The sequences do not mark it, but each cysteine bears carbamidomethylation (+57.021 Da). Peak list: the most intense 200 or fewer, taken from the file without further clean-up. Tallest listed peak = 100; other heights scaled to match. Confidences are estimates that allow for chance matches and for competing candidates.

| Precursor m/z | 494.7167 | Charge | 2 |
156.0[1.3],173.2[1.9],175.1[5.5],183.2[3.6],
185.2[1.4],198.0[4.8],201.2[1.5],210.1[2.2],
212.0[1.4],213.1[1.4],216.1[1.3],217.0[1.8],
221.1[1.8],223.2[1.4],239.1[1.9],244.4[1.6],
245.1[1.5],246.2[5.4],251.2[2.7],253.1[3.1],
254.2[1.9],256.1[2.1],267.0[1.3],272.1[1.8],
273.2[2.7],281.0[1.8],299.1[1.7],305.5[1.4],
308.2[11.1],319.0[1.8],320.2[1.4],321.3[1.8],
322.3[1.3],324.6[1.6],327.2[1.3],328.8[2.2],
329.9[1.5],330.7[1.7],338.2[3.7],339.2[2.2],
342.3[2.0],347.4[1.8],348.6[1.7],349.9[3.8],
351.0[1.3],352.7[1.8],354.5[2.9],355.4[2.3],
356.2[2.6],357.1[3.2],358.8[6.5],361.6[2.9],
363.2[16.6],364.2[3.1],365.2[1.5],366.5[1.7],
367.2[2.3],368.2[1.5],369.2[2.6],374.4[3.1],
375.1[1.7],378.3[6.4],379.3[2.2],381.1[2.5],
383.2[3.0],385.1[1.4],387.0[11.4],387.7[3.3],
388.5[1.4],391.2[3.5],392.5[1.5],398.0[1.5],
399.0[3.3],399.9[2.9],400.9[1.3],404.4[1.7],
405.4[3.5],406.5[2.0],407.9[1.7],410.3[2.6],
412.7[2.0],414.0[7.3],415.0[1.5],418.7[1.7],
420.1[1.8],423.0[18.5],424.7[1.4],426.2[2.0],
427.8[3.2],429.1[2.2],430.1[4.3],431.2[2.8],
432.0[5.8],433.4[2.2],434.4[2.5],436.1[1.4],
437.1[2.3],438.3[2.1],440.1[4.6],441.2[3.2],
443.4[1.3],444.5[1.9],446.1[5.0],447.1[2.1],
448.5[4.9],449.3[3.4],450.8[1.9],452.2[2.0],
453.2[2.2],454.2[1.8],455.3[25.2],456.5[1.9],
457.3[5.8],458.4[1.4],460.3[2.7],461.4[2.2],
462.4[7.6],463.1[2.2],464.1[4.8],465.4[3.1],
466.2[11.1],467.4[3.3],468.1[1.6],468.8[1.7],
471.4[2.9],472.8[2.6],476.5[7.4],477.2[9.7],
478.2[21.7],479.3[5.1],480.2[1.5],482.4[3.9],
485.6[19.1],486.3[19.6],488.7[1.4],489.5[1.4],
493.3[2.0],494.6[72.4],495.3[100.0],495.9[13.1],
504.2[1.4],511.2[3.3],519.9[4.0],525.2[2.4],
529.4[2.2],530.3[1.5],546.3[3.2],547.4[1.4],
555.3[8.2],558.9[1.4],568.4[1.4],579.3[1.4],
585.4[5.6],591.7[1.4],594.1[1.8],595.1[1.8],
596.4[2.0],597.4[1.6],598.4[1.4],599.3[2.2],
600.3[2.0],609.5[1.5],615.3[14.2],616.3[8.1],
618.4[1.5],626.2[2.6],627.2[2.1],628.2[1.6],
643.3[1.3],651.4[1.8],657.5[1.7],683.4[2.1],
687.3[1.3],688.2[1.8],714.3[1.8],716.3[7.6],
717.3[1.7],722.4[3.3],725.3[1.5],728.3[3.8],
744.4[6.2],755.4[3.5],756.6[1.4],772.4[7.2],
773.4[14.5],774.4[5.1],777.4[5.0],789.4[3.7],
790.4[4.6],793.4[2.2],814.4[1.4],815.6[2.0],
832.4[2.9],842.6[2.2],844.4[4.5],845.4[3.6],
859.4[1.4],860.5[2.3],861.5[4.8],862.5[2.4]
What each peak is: 175.1 y(1) +R; 363.2 y(3) +GM; 478.2 y(4) +N(deam); 615.3 y(5) +H; 308.2 y(5)++; 716.3 y(6) +T; 773.4 y(7) +G; 844.4 y(8) +A; 423.0 y(8)++; 466.2 y(9)++ +S; 216.1 b(3) +GSA; 273.2 b(4) +G; 511.2 b(6) +TH; 626.2 b(7) +N(deam); 460.3 y(4)-H2O; 356.2 b(5)-H2O; 485.6 p-H2O++; 364.2 y(3) iso1; 479.3 y(4) iso1; 717.3 y(6) iso1; 774.4 y(7) iso1
Best candidate: GSAGTHN(deam)GMR
Est. probability: 0.98
Formula: C37H61N15O15S; Calculated monoisotopic mass: 987.4192 Da; Share of listed intensity explained: 20%; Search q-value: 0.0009; Stretches of unproven order: G8-M9

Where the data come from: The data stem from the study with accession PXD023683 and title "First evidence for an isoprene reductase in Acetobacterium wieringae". Conditions of this sample: organism: enrichment culture (Acetobacterium wieringae and Comamonas sp.); material: cells; medium: H2/bicarbonate minimal medium; treatment: isoprene; time: 10 days. Proteolysis: trypsin. MS/MS on Orbitrap Fusion Lumos, fragmentation by HCD. Fragment m/z values are accurate only to about 0.5.